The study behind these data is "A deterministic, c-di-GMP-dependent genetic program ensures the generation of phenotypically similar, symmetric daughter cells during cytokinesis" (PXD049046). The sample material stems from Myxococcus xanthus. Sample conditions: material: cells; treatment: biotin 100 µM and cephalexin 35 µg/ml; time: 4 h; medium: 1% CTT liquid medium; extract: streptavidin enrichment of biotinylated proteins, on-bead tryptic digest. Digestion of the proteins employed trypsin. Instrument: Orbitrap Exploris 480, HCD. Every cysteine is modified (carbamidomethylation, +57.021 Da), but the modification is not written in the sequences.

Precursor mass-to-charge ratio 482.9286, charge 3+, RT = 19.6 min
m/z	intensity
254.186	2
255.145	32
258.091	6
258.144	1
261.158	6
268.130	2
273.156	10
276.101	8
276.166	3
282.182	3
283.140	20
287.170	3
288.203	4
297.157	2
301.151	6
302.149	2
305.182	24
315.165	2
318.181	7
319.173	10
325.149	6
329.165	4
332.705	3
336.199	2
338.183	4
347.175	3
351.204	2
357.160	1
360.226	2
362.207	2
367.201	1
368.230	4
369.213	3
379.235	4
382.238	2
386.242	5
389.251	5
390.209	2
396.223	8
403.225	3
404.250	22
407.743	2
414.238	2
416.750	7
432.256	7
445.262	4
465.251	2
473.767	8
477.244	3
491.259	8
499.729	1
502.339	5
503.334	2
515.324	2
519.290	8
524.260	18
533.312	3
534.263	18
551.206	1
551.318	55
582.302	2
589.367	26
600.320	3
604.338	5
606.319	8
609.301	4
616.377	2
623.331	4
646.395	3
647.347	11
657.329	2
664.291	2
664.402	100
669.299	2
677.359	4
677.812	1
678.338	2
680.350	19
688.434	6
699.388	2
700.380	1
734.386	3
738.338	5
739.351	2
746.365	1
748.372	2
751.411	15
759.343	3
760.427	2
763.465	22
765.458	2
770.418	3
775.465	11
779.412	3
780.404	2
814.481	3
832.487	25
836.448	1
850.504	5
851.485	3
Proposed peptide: LTHFTVAASSLSGR (90%)
Molecular formula: C63H103N19O20
Matched intensity: 7%
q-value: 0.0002
From protein: Serine/threonine protein kinase (MXAN_7371, Q1CVU5)
Location: 182-195
Measured neutral mass: 1445.764 Da
Residues the ladder does not order: L1-T5, S12-R14
Fragment assignments:
302.149 → y3-17
319.173 → y3
432.256 → y4
519.290 → y5
582.302 → b5-18
600.320 → b5
606.319 → y6
677.359 → y7
699.388 → b6
770.418 → b7
Probably co-isolated: MGSVSLLTR/2 at m/z 482.27, with b3 276.101, y2 276.166, y3 389.251, y4 502.339, y5 589.367, y6 688.434, y7 775.465, y8 832.487